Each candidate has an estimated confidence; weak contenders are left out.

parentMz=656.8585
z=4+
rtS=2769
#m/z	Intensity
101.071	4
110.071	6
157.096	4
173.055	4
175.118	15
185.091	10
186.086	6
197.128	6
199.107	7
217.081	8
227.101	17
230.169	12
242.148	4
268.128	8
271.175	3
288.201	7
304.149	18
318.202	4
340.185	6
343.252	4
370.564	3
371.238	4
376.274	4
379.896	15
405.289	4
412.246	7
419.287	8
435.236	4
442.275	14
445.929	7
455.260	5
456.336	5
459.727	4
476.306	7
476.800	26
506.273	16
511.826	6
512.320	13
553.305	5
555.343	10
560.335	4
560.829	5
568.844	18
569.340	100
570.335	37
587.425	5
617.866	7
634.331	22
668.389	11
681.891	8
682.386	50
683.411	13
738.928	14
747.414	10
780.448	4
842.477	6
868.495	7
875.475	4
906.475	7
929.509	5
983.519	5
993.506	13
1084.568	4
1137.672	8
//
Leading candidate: (tmt)-K(tmt)IHN(deam)ANPELTDGQIQAM(ox)LR
Estimated confidence: likely
Other possibilities: (tmt)-K(tmt)IHNAN(deam)PELTDGQIQAM(ox)LR, long shot
The fragments leave the site open.
Labelled peaks (first sequence): b6²⁺ = 569.34, b8²⁺ = 682.39, y5-CH4SO = 570.34, b4²⁺ = 476.80, y5 = 634.33, int(PE) = 227.10, y4 = 506.27, y1 = 175.12, b6³⁺ = 379.90, b9²⁺ = 738.93, y4-CH4SO = 442.28, b5²⁺ = 512.32, whole tag = 230.17, y6 = 747.41, b3²⁺ = 419.29, int(TD) = 217.08, b6 = 1137.67, y8-CH4SO = 868.50, int(PE-CO) = 199.11, b7³⁺ = 412.25, b7²⁺ = 617.87, y2 = 288.20, imm(H) = 110.07, int(AN) = 186.09, int(PEL) = 340.19, b1 = 587.43, b8³⁺ = 455.26, b6-NH3²⁺ = 560.83, y9-CH4SO = 983.52, y3-CH4SO = 371.24, y7 = 875.48, imm(Q) = 101.07, int(DG) = 173.06, y10-CH4SO = 1084.57, y3 = 435.24, b6-H2O²⁺ = 560.34, int(QI) = 242.15, b10-H2O²⁺ = 780.45, b4³⁺ = 318.20, y2-NH3 = 271.18

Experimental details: The biological source of the sample is Mus musculus. Sample conditions: material: CD4+ T cell blasts; extract: streptavidin affinity purification; mixed: p110δ-AviTag vs control pull-down, unstimulated vs TCR-stimulated. Proteins were cut into peptides with trypsin. Fragmentation by HCD; spectra measured on Q Exactive Plus.